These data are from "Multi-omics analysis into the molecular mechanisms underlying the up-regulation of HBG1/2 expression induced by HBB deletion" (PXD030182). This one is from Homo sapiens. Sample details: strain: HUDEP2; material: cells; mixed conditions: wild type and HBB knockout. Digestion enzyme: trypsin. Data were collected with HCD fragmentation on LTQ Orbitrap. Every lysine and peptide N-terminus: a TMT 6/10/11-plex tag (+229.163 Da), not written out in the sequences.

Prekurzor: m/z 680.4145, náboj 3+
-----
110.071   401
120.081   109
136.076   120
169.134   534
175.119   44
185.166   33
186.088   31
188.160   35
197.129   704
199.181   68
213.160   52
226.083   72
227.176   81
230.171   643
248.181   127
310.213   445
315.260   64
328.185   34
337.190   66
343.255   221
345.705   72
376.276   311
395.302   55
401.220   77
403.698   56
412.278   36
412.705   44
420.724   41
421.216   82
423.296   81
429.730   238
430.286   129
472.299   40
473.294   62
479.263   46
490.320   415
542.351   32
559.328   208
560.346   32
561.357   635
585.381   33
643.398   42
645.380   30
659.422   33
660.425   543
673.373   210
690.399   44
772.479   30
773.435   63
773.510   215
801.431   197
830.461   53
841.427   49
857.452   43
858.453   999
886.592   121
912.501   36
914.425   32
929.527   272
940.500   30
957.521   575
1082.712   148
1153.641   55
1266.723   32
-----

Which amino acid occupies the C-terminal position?
Lysine, i.e. K.

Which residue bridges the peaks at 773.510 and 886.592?
Gap of 113.082 observed, consistent with residue mass 113.084 for leucine or isoleucine (L/I).

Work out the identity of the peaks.
376.276 y1, 490.320 y2, 561.357 y3, 660.425 y4, 773.510 y5, 886.592 y6, 1082.712 y8, 343.255 b1, 430.286 b2, 559.328 b3, 673.373 b4, 801.431 b5, 858.453 b6, 957.521 b7, 1153.641 b9, 1266.723 b10, 473.294 y2-NH3, 643.398 y4-NH3, 412.278 b2-H2O, 841.427 b6-NH3, 940.500 b7-NH3, 315.260 a1, 645.380 a4, 773.435 a5, 830.461 a6, 929.527 a7, 169.134 VP-CO internal, 185.166 VL-CO internal, 186.088 QG internal, 197.129 VP internal, 199.181 LI-CO internal, 213.160 VL internal, 227.176 LI internal, 310.213 PVL internal, 423.296 PVLI internal, 230.171 whole tag

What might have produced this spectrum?
ISENQGVPVLIVANK
Conf.: 99%
Close rivals: -

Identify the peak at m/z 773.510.
m/z: 773.510 | Ion: y5 | Description: the last 5 residues (IVANK), charge 1+

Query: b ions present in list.
b1, b2, b3, b4, b5, b6, b7, b9 and b10.

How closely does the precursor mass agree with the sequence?
Using the theoretical m/z of 680.4137, one obtains an error of +1.2 ppm.